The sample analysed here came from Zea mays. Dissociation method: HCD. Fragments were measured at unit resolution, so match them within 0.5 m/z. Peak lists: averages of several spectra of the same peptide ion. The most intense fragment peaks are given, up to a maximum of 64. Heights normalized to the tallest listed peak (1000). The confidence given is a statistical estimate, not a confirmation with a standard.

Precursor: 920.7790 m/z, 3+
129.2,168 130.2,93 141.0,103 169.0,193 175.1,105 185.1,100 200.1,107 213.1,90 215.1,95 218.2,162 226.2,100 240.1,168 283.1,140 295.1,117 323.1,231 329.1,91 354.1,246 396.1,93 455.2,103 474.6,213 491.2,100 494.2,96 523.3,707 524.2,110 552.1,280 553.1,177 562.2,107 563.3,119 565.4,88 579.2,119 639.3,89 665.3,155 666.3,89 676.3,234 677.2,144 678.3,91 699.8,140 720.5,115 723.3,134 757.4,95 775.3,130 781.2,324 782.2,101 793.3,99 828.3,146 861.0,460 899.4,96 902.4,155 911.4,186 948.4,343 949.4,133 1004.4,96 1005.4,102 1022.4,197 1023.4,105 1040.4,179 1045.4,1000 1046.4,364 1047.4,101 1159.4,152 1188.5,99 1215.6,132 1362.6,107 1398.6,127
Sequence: EGTPNALQQTPPGAPAANPPQGGDFEAK (0.90)
PTMs: none
Elemental formula: C119H182N34O42
Share of listed intensity explained: 53%
Bond coverage: 9 of 27
Peak annotations:
| m/z | ion |
|---|---|
| 169.0 | b2-H2O+ |
| 200.1 | y2-H2O+ |
| 218.2 | y2+ |
| 329.1 | y3-H2O+ |
| 474.6 | y9++ |
| 494.2 | y4+ |
| 523.3 | y10++ |
| 552.1 | b6-H2O+ |
| 665.3 | b7-H2O+ |
| 699.8 | y14++ |
| 723.3 | y7+ |
| 793.3 | b8-H2O+ |
| 861.0 | y18++ |
| 911.4 | y19++ or a9+ |
| 948.4 | y9+ |
| 949.4 | y9+ 13C |
| 1022.4 | b10-H2O+ |
| 1040.4 | b10+ |
| 1045.4 | y10+ |
| 1046.4 | y10+ 13C |
| 1159.4 | y11+ |
| 1188.5 | y24++ |
| 1362.6 | b14+ |
| 1398.6 | y14+ |